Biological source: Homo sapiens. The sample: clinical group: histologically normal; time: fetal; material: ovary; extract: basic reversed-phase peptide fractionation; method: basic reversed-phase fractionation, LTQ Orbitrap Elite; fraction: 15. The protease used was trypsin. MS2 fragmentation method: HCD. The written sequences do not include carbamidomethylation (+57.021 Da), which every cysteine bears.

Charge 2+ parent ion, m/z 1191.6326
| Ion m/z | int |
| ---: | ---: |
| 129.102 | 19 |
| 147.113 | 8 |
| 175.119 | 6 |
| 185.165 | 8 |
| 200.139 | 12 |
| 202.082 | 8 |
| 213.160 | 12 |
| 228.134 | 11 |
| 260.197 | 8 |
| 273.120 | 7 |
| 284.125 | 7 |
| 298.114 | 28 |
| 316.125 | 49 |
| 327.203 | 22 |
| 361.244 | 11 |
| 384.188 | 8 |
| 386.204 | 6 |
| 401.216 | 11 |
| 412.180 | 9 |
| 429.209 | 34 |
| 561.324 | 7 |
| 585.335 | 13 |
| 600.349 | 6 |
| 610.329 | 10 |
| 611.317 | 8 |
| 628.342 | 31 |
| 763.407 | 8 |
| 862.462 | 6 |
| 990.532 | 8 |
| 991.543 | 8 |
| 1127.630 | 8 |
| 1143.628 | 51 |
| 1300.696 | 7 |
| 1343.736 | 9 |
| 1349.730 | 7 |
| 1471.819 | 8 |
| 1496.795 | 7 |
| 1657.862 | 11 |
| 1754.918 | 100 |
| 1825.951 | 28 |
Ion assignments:
- y1 +R, 175.119
- y10, 1143.628
- y12 +TV, 1343.736
- y15 +GEQ, 1657.862
- y16 +P, 1754.918
- y17 +A, 1825.951
- b2 +[Carbamyl]-AS, 202.082
- b3 +N, 316.125
- b4 +I, 429.209
- b6 +KA, 628.342
- b3-H2O, 298.114
- b4-NH3, 412.180
- b6-H2O, 610.329
- b6-NH3, 611.317
- a4, 401.216
- a6, 600.349
- KA internal, 200.139
- NI internal, 228.134
- PGE internal, 284.125
Peptide: [Carbamyl]-ASNIKAPGEQTVPALNLQNAFR, probability 0.99
Formula: C103H168N32O33; Calculated mass: 2381.2452 Da; Bonds covered: 9 of 21; Protein: FACT complex subunit SPT16 (SUPT16H, Q9Y5B9); Protein positions: 602-623; Precursor neutral mass: 2381.251 Da; Order not shown by the fragments: A1-S2, G8-Q10, T11-V12, P13-F21